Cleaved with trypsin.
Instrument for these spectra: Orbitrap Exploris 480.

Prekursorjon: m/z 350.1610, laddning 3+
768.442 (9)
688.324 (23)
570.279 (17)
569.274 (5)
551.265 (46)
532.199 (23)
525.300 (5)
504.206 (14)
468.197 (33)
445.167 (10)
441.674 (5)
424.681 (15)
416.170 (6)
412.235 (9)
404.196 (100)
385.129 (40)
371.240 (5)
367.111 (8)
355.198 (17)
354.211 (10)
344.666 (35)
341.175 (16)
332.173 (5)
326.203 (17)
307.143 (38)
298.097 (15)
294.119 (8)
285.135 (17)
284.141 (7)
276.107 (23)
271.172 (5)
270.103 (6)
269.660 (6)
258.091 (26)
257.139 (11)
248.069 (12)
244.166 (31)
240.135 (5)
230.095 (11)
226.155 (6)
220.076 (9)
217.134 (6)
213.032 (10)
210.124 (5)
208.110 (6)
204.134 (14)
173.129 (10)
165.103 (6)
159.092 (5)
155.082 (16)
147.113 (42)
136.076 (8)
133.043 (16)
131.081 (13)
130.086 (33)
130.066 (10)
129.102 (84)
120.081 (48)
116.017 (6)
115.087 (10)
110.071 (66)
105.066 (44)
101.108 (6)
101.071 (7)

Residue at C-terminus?
K (lysine).

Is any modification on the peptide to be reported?
Yes. Modification list: carbamidomethylation on C3 and carbamidomethylation on C7.

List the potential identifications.
1) LSC[Carbamidomethyl]HFPC[Carbamidomethyl]K [0.99]

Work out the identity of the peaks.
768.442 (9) n/a
688.324 (23) y(5)+
570.279 (17) n/a
569.274 (5) n/a
551.265 (46) y(4)+
532.199 (23) int SC[Carbamidomethyl]HF
525.300 (5) n/a
504.206 (14) n/a
468.197 (33) y(7)++
445.167 (10) int C[Carbamidomethyl]HF
441.674 (5) n/a
424.681 (15) y(6)++
416.170 (6) y(6)-NH3++
412.235 (9) n/a
404.196 (100) y(3)+
385.129 (40) int SC[Carbamidomethyl]H
371.240 (5) n/a
367.111 (8) n/a
355.198 (17) n/a
354.211 (10) n/a
344.666 (35) y(5)++
341.175 (16) n/a
332.173 (5) n/a
326.203 (17) n/a
307.143 (38) y(2)+
298.097 (15) int C[Carbamidomethyl]H
294.119 (8) n/a
285.135 (17) int HF
284.141 (7) n/a
276.107 (23) n/a
271.172 (5) n/a
270.103 (6) int C[Carbamidomethyl]H-CO
269.660 (6) n/a
258.091 (26) int PC[Carbamidomethyl]
257.139 (11) int HF-CO
248.069 (12) int SC[Carbamidomethyl]
244.166 (31) n/a
240.135 (5) n/a
230.095 (11) int PC[Carbamidomethyl]-CO
226.155 (6) n/a
220.076 (9) int SC[Carbamidomethyl]-CO
217.134 (6) n/a
213.032 (10) n/a
210.124 (5) n/a
208.110 (6) n/a
204.134 (14) n/a
173.129 (10) a(2)+
165.103 (6) n/a
159.092 (5) n/a
155.082 (16) n/a
147.113 (42) y(1)+
136.076 (8) n/a
133.043 (16) immonium C(cam)
131.081 (13) n/a
130.086 (33) y(1)-NH3+
130.066 (10) n/a
129.102 (84) y(1)-H2O+
120.081 (48) immonium F
116.017 (6) n/a
115.087 (10) n/a
110.071 (66) immonium H
105.066 (44) n/a
101.108 (6) immonium K
101.071 (7) n/a

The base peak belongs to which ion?
m/z 404.196 = y(3)+; the last 3 residues (PCK), charge 1+.